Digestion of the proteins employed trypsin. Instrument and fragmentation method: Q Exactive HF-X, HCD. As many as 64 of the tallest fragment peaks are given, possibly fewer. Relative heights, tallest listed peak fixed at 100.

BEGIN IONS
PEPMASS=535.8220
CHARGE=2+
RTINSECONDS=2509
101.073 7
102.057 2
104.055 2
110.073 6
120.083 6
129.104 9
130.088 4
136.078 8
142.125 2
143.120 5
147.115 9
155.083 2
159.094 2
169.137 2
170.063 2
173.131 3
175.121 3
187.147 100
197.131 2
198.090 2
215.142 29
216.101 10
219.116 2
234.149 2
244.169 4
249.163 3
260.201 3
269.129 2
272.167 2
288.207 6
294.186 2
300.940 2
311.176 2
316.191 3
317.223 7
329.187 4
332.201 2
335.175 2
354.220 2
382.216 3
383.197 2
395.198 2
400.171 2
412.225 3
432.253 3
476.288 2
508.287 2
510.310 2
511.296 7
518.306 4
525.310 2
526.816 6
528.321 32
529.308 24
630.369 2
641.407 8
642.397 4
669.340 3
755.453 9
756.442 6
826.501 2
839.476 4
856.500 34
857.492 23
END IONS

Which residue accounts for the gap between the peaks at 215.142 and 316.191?
The distance between the peaks is 101.049, which fits the residue mass of threonine (T), 101.048.

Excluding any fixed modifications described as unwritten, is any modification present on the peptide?
Nope.

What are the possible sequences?
TLTNLPNGLK [very strong]

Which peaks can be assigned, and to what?
129.104 -> y1-H2O, 130.088 -> y1-NH3, 147.115 -> y1, 187.147 -> a2, 197.131 -> b2-H2O, 198.090 -> TN-H2O internal, 215.142 -> b2, 216.101 -> TN internal, 260.201 -> y2, 269.129 -> PNG internal, 311.176 -> LTN-H2O internal, 316.191 -> b3, 317.223 -> y3, 329.187 -> LTN internal, 382.216 -> LPNG internal, 412.225 -> b4-H2O, 476.288 -> y9-H2O^2+, 511.296 -> y5-NH3, 525.310 -> b5-H2O, 526.816 -> p-H2O^2+, 528.321 -> y5, 641.407 -> y6, 755.453 -> y7, 839.476 -> y8-NH3, 856.500 -> y8

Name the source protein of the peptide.
asparagine synthase (glutamine-hydrolyzing) (asnB, A0AAW8RFJ6, Carnobacterium divergens), residues 384 to 393.

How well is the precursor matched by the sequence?
Error +15.2 ppm vs. calculated m/z 535.8139.

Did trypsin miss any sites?
Missed cleavages: none.

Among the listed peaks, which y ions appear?
y1, y2, y3, y5, y6, y7 and y8.